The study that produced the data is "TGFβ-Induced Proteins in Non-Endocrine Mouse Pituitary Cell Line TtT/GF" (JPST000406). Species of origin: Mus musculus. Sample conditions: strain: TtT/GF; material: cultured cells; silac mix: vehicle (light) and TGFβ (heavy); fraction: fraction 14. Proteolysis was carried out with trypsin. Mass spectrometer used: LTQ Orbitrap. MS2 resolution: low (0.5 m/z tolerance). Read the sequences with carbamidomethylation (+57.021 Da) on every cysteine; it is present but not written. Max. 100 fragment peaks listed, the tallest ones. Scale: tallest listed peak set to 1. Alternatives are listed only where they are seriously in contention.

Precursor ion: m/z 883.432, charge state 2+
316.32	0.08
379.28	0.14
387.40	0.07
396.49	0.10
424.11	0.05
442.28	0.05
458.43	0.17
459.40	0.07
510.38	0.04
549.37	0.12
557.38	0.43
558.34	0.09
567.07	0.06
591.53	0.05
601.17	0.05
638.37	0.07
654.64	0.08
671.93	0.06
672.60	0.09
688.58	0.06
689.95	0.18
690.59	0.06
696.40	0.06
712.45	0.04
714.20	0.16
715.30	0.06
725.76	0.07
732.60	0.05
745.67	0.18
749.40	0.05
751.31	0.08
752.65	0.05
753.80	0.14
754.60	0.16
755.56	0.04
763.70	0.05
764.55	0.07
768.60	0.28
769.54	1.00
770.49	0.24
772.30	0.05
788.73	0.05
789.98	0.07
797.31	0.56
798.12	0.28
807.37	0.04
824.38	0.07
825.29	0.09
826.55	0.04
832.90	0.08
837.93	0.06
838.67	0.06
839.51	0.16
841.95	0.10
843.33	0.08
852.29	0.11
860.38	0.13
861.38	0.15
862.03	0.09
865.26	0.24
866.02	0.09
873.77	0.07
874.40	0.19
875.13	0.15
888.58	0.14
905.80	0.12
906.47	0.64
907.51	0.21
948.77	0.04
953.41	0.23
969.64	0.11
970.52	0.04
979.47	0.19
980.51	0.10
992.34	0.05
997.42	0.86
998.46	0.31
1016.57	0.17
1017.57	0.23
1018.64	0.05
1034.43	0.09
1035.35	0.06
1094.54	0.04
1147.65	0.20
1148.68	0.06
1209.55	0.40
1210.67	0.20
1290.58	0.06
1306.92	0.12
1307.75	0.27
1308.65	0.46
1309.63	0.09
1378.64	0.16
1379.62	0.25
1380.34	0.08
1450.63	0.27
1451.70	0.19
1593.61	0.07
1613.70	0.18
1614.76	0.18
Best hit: no reliable match